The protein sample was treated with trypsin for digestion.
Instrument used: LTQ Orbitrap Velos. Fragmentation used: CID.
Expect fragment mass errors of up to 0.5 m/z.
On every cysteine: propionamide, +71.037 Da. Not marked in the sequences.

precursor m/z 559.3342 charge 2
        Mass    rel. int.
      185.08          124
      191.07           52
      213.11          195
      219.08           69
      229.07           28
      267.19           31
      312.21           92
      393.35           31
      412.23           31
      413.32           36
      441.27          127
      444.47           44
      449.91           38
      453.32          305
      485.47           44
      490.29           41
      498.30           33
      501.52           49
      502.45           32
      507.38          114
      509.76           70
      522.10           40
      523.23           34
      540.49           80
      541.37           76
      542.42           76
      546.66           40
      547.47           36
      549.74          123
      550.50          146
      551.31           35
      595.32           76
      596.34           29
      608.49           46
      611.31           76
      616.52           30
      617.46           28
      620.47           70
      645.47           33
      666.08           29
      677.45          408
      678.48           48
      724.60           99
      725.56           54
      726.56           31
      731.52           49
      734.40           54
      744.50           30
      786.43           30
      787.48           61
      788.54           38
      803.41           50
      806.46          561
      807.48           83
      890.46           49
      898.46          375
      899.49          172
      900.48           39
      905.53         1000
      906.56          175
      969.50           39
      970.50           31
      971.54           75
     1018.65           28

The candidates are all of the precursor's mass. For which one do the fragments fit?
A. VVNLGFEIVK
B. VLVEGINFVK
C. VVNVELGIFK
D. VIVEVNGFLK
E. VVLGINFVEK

B. Count the b and y ions that match: 3 for A, 16 for B, 5 for C, 11 for D and 7 for E.

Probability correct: 99%
Matched peaks:
a2	185.08
b2	213.11
b3	312.21
y3	393.35
a4	413.32
b4	441.27
y8^2	453.32
y4-17	490.29
b5	498.30
y4	507.38
y9^2	509.76
parent-18^2	550.50
b6	611.31
y5	620.47
y6	677.45
y6 M+1	678.48
y7	806.46
y7 M+1	807.48
y8	905.53
y8 M+1	906.56
b9	971.54
y9	1018.65